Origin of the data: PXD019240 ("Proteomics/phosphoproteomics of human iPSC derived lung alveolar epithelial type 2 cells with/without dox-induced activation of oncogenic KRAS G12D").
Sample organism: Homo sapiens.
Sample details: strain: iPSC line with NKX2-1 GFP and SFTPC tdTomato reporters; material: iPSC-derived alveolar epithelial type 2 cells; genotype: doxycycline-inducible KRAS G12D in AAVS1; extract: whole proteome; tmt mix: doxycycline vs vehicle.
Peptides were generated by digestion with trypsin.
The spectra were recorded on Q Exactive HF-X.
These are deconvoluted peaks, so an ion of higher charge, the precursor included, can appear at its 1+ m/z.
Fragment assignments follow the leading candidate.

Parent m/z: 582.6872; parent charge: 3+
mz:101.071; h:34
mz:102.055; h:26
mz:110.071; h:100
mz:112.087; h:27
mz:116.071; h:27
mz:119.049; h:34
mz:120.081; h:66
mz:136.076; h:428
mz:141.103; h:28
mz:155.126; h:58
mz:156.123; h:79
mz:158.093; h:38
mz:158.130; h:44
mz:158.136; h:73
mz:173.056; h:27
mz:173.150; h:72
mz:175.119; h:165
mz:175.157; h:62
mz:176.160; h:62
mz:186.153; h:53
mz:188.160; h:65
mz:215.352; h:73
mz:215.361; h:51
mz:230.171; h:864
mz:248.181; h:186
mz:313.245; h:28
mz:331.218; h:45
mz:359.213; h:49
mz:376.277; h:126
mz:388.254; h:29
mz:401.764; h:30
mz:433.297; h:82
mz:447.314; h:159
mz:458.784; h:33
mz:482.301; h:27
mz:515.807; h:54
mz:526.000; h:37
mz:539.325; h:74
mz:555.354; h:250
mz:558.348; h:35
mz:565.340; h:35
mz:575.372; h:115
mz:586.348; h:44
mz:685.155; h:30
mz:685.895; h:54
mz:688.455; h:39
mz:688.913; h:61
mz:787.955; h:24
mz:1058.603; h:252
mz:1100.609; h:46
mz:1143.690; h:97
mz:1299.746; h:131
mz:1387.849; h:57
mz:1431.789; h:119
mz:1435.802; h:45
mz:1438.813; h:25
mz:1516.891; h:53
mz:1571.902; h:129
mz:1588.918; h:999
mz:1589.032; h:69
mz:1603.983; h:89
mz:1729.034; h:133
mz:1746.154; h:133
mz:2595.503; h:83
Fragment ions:
376.277: y1
447.314: y2
575.372: y3
688.455: y4
1387.849: y9
359.213: b1
1058.603: b6
586.348: b7++
1299.746: b8
685.895: b9++
558.348: y3-NH3
331.218: a1
101.071: Imm-Q
102.055: Imm-E
230.171: cleaved tag
Peptide: [TMT6plex]-EGGK[TMT6plex]NNIQAK[TMT6plex] (confidence 99%)
Formula: C67[13C]12H135N18[15N]3O22
Theoretical neutral mass: 1745.0404 Da
Explained intensity: 30%
Cleavages seen: 5 of 9
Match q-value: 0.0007
From protein: Golgin subfamily A member 4 (GOLGA4, Q13439)
Residues: 1819-1828
Measured neutral mass: 1745.040 Da